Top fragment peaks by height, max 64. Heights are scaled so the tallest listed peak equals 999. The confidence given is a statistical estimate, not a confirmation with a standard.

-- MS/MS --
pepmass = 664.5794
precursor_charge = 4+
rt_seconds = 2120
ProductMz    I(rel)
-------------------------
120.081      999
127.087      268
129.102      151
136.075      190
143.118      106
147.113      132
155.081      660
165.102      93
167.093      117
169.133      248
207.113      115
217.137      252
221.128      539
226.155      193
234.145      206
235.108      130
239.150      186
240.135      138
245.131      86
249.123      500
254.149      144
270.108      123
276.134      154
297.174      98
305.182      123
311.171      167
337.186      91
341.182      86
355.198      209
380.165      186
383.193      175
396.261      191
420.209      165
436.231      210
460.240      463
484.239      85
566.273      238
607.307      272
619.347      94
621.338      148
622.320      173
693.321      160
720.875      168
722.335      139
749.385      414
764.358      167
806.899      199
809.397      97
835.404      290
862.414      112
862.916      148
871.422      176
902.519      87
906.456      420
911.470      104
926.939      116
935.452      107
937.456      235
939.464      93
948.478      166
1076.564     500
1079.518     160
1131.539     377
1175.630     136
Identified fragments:
  120.081 b2-H2O^2
  239.150 b2-H2O
  240.135 b2-NH3
  254.149 internal GPV
  270.108 internal PDG
  311.171 b6-H2O^2
  337.186 b3-NH3
  341.182 internal KPD
  383.193 internal PDGI
  436.231 y4
  566.273 y9^2
  621.338 b6-H2O
  622.320 b6-NH3
  720.875 y12^2
  749.385 y13^2
  806.899 y14^2
  809.397 y7
  862.414 y15-H2O^2
  862.916 y15-H2O^2+i
  871.422 y15^2
  926.939 y16-NH3^2
  935.452 y16^2
  937.456 y8
  1131.539 y9
Top candidate: QKPDGIFQEDGPVIH[+57.0215]QEMIGGFR
Chance of being right: 0.40
Also possible: none of these, probability 0.60
Precursor neutral mass: 2654.288 Da

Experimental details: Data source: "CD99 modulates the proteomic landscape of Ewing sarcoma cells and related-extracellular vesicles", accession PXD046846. The analysed material came from Homo sapiens. Conditions of this sample: strain: TC-71; material: extracellular vesicles from cell culture medium; health: Ewing sarcoma; medium: IMDM with 10% vesicle-depleted fetal bovine serum; time: 24 h conditioning; extract: RIPA lysate, tryptic digest. The protease used was trypsin. The spectra were recorded on Q Exactive.